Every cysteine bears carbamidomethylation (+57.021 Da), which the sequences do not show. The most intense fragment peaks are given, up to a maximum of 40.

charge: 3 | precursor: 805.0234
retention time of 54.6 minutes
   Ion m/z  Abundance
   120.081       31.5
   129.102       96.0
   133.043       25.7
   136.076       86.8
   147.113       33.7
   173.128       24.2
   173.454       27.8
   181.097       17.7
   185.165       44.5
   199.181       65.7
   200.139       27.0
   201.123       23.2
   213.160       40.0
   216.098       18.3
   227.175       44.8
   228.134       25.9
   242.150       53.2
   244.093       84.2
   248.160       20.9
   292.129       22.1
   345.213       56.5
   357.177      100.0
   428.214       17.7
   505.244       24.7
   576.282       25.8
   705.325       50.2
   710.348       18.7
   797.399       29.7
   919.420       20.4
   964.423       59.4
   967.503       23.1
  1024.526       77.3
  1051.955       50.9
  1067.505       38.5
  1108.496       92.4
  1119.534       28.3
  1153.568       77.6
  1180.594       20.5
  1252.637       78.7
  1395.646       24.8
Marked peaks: y1 at 147.11, y2 at 248.16, y3 at 345.21, y4 at 505.24, y5 at 576.28, y6 at 705.33, y8 at 964.42, b2 at 242.15, y1-18 at 129.10, immonium C(cam) at 133.04
ID: IQVSSLDCTGCDLCVEACPTK - fairly confident
Chemical formula: C96H161N27O37S4 | Precursor mass error: +2.2 ppm | Explained intensity: 26% | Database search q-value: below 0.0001 | Protein's organism: Sulfurospirillum multivorans | Observed mass: 2412.048 Da
Further peaks fit a co-eluting peptide: NEIVEGGIYMQVTR [z=2] - b2 at 244.09, b3 at 357.18, y6 at 797.40, y8 at 967.50, y9 at 1024.53, y10 at 1153.57, y11 at 1252.64

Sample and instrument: Species listed for the study: Sulfurospirillum multivorans and Sulfurospirillum cavolei NBRC 109482. Experimental condition: material: cells; extract: crude extract, short SDS gel cleanup. The proteins were cleaved with trypsin. Peptides were fragmented with HCD and the spectra were recorded on Orbitrap Fusion.